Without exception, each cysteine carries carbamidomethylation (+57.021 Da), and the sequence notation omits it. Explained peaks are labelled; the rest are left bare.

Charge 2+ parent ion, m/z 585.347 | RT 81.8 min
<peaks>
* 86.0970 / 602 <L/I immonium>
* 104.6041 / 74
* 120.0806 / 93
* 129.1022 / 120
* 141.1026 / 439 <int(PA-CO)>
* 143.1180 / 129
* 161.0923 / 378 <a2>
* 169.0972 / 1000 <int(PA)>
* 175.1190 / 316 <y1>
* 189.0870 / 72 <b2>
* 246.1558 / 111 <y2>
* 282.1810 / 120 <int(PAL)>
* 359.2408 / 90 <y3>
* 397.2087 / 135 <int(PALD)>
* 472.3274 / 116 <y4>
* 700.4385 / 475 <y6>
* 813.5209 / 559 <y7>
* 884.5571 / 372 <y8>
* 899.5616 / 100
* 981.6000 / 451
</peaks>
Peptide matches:
- TSPALDILLAR (confidence 0.99)
Mods: none; Calculated monoisotopic mass: 1168.6816 Da; Matched intensity: 83%; Backbone bonds with an ion: 8 of 10; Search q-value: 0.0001; Measured neutral mass: 1168.679 Da

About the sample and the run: The biological source of the sample is Microbacterium sp. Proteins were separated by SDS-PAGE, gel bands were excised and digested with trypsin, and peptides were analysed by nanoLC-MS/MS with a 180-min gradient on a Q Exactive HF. Recorded for this sample: strain: HG3. Peptides were generated by digestion with trypsin. Data acquired on Q Exactive HF.